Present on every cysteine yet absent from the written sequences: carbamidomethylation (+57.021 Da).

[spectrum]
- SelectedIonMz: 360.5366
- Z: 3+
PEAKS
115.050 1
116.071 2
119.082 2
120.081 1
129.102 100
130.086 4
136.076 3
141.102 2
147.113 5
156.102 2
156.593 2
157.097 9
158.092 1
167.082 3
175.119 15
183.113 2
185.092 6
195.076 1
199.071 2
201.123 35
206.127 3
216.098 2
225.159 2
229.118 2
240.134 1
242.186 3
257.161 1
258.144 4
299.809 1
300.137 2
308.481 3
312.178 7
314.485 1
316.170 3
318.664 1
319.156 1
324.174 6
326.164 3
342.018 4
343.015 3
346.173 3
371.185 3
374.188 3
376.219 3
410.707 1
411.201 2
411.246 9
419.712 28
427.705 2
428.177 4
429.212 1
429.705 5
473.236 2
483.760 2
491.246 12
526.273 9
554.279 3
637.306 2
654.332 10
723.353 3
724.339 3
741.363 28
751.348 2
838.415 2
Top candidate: LKPSQDVHR [99%]
PTMs: none
Formula: C46H78N16O14
Calculated mass: 1078.5883 Da
Protein's organism: Homo sapiens
Measured neutral mass: 1078.588 Da
Fragment matches: y2 2+ 156.593; y1-NH3 158.092; y1 175.119; y3 2+ 206.127; b2-NH3 225.159; b2 242.186; y2 312.178; y5-H2O 2+ 318.664; y5-NH3 2+ 319.156; y6 2+ 371.185; y7-H2O 2+ 410.707; y7-NH3 2+ 411.201; y3 411.246; y7 2+ 419.712; internal-PSQD 428.177; y8 2+ 483.760; y4 526.273; y5-NH3 637.306; y5 654.332; y6-H2O 723.353; y6-NH3 724.339; y6 741.363; y7 838.415

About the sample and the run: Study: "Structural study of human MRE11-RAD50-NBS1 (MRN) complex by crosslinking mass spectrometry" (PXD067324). Species sampled: Homo sapiens. Conditions of this sample: material: purified recombinant MRN complex with ATM and DNA; strain: Expi293F (expression host); treatment: BS3 crosslinking with 80 bp dsDNA, ATP and ATM; extract: in-gel trypsin digest. Protease used: trypsin. These spectra were measured on Orbitrap Exploris 480. Note that fragments of known charge are reported as if singly charged.